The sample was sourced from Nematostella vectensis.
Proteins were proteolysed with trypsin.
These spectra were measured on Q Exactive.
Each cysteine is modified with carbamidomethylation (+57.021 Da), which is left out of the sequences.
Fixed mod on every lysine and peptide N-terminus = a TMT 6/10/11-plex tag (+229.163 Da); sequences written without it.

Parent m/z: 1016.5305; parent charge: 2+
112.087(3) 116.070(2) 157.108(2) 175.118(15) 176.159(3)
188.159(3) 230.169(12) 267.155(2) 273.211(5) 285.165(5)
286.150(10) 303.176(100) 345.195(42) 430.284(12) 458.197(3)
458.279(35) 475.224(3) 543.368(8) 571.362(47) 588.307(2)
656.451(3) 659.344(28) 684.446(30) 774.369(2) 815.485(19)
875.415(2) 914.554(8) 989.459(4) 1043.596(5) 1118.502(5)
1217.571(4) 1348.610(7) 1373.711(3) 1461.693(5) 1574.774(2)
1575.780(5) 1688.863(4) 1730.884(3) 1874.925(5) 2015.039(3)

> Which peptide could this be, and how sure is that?
- DLLIMVENTDAIGDQR [confident, 99%]

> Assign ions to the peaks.
303.176: y2
571.362: b3
345.195: b1
458.279: b2
684.446: b4
659.344: y6
815.485: b5
175.118: y1
230.169: tag ion
430.284: a2
286.150: y2-NH3
914.554: b6
543.368: a3
1348.610: y12
1043.596: b7
1461.693: y13
1118.502: y10
285.165: y2-H2O
1217.571: y11
989.459: y9
656.451: a4
475.224: y4
1373.711: b10
112.087: immonium R-NH3
458.197: y4-NH3
157.108: y1-H2O
1574.774: y14
588.307: y5
774.369: y7
875.415: y8

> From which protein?
Uncharacterized protein (NEMVEDRAFT_v1g207295, A7S5X4), residues 788 to 803.

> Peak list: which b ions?
b1, b2, b3, b4, b5, b6, b7 and b10.